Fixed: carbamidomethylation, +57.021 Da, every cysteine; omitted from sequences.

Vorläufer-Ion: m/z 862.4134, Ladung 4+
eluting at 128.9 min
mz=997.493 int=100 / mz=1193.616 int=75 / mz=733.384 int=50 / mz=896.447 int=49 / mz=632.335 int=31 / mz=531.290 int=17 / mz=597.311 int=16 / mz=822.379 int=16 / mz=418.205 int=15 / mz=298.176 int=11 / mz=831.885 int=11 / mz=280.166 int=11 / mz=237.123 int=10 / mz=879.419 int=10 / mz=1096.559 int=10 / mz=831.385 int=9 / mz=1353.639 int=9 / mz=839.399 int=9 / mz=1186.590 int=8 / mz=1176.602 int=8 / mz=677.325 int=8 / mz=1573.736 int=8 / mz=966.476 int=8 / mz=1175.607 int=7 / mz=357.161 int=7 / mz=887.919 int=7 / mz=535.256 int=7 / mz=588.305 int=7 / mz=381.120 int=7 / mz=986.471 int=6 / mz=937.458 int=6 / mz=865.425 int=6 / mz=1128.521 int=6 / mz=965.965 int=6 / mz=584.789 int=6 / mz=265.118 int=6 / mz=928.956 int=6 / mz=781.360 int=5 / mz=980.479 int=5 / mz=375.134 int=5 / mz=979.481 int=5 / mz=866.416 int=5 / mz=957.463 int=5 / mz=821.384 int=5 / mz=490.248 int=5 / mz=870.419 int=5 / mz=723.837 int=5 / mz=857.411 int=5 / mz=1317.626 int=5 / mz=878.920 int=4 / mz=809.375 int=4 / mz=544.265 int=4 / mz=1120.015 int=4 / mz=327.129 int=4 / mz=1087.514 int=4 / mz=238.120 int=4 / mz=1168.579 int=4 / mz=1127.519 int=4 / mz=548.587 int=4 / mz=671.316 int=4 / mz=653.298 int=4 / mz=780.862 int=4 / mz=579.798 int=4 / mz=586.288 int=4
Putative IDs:
  (carb)-TKHENSVFTVMENTLVGYCPVTYTTLNER [65%]
Matched peaks:
mz=997.493 int=100 y8 / mz=1193.616 int=75 y10 / mz=733.384 int=50 y6 / mz=896.447 int=49 y7 / mz=632.335 int=31 y5 / mz=531.290 int=17 y4 / mz=597.311 int=16 y10(2+) / mz=822.379 int=16 b7-NH3 / mz=418.205 int=15 y3 / mz=298.176 int=11 PVT internal / mz=831.885 int=11 b14(2+) 13C / mz=280.166 int=11 PVT-H2O internal / mz=237.123 int=10 TY-CO internal / mz=879.419 int=10 y7-NH3 / mz=1096.559 int=10 y9 / mz=831.385 int=9 b14(2+) / mz=1353.639 int=9 y11 / mz=839.399 int=9 b7 / mz=1186.590 int=8 b10 / mz=1176.602 int=8 y10-NH3 / mz=677.325 int=8 y11(2+) / mz=1573.736 int=8 y13 / mz=966.476 int=8 ? / mz=1175.607 int=7 y10-H2O / mz=357.161 int=7 CPV internal / mz=887.919 int=7 b15(2+) / mz=535.256 int=7 b9-H2O(2+) / mz=588.305 int=7 y10-H2O(2+) / mz=381.120 int=7 GYC internal / mz=986.471 int=6 b8 / mz=937.458 int=6 b16(2+) / mz=865.425 int=6 ? / mz=1128.521 int=6 ? / mz=965.965 int=6 b17(2+) / mz=584.789 int=6 b10-H2O(2+) / mz=265.118 int=6 TY internal / mz=928.956 int=6 b16-NH3(2+) / mz=781.360 int=5 b13(2+) 13C / mz=980.479 int=5 y8-NH3 / mz=375.134 int=5 MEN internal / mz=979.481 int=5 y8-H2O / mz=866.416 int=5 ? / mz=957.463 int=5 b17-NH3(2+) / mz=821.384 int=5 b7-H2O / mz=490.248 int=5 y8-H2O(2+) / mz=870.419 int=5 ? / mz=723.837 int=5 b12(2+) / mz=857.411 int=5 ? / mz=1317.626 int=5 b11 / mz=878.920 int=4 b15-H2O(2+) / mz=809.375 int=4 ? / mz=544.265 int=4 b9(2+) / mz=1120.015 int=4 ? / mz=327.129 int=4 ? / mz=1087.514 int=4 b9 / mz=238.120 int=4 ? / mz=1168.579 int=4 b10-H2O / mz=1127.519 int=4 b19(2+) / mz=548.587 int=4 ? / mz=671.316 int=4 ? / mz=653.298 int=4 b5 / mz=780.862 int=4 b13(2+) / mz=579.798 int=4 ? / mz=586.288 int=4 ?

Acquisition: organism=Nematostella vectensis. Enzymatic digestion was performed using trypsin. Spectra were acquired by HCD fragmentation; the instrument was Q Exactive.